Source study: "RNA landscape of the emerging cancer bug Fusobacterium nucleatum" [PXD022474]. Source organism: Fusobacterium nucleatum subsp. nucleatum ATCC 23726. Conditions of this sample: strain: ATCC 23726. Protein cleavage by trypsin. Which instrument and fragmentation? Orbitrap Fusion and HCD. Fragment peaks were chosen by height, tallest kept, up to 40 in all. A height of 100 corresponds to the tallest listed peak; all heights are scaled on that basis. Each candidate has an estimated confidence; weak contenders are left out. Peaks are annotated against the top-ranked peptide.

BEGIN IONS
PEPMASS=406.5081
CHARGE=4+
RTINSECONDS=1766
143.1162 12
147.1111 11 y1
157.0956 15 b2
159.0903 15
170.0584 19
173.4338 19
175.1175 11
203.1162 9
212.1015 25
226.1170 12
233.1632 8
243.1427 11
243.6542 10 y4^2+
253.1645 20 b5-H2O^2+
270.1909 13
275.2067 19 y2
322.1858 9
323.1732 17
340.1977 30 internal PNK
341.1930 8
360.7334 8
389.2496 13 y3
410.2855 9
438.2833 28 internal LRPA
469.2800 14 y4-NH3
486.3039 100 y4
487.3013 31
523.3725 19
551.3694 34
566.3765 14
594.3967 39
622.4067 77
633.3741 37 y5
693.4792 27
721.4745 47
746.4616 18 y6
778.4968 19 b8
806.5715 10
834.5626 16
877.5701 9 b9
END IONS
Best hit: GVLRPAIAVLFPNKK
Certainty: almost certain, 99%
Mass error: +0.1 ppm | Backbone bonds with an ion: 8 of 14 | Source protein: Phosphate acyltransferase (plsX, Q8RGX8) | Species: Fusobacterium nucleatum | Neutral mass: 1622.003 Da | Order taken from the database: G1-V2, L3-A8